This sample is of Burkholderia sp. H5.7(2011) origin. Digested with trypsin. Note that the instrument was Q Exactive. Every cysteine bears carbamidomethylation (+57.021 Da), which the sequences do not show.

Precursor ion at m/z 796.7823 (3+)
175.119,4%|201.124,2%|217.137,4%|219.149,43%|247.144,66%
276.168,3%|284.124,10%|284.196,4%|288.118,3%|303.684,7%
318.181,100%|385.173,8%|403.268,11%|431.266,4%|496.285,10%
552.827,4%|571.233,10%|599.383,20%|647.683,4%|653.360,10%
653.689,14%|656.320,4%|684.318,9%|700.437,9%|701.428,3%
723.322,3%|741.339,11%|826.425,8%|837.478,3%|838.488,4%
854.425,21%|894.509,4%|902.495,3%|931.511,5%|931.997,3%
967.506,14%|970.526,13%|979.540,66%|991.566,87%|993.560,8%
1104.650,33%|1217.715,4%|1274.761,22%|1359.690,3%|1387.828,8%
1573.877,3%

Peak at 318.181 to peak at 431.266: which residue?
Gap: 113.085 | Match: leucine or isoleucine (L/I) | Residue mass: 113.084

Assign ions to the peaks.
175.119: y1, 276.168: y2, 599.383: y5, 700.437: y6, 837.478: y7, 894.509: y8, 991.566: y9, 496.285: y9^2, 1104.650: y10, 552.827: y10^2, 1217.715: y11, 1274.761: y12, 1387.828: y13, 1573.877: y15, 902.495: y17^2, 979.540: y19^2, 247.144: b2, 318.181: b3, 431.266: b4, 970.526: y19-H2O^2, 854.425: b9-H2O, 219.149: a2, 403.268: a4, 284.124: int. PGE, 284.196: int. VAL, 288.118: int. GET, 385.173: int. PGET, 571.233: int. PGETGE

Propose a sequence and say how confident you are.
{"FVALPGETGELGILPGHTPLITR": "confident, 99%"}

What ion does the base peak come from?
m/z 318.181 represents b3, namely the first 3 residues (FVA), charge 1+.

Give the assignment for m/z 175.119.
That peak, m/z 175.119, is y1: the last residue (R), charge 1+.

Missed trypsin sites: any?
Missed cleavages: none.

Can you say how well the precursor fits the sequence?
The m/z calculates to 796.7810, so the error is +1.6 ppm.